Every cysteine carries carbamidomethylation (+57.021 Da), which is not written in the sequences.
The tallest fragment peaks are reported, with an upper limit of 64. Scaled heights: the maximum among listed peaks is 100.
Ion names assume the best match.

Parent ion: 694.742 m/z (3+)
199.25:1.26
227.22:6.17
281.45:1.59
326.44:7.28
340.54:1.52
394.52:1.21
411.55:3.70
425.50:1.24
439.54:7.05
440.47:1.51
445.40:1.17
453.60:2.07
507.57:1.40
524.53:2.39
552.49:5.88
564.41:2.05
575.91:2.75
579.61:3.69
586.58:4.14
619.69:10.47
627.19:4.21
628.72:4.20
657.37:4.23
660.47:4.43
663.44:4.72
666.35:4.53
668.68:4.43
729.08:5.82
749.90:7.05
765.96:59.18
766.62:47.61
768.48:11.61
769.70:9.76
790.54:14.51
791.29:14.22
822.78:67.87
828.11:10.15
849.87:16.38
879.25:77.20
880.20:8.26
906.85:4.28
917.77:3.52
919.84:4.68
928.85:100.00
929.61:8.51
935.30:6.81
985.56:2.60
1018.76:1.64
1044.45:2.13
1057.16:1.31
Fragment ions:
- y9^2, 579.61
- y12^2, 765.96
- y13^2, 822.78
- y14^2, 879.25
- y14^3, 586.58
- y15^2, 928.85
- y15^3, 619.69
- y16^3, 657.37
- b2, 227.22
- b3, 326.44
- b4, 439.54
- b5, 552.49
- a5, 524.53
- b4+i, 440.47
Call: LLVLLFPELFTHENLRK (highly likely, 90%)
Modified residues: none | Calculated mass: 2081.2037 Da | Share of listed intensity explained: 61% | Species: Gallus gallus | Measured neutral mass: 2081.204 Da | Order not shown by the fragments: F6-E8, L9-K17

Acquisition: Sample from Gallus gallus. Protein digestion was performed with trypsin. The instrument was LTQ Orbitrap Velos. Expect fragment mass errors of up to 0.5 m/z.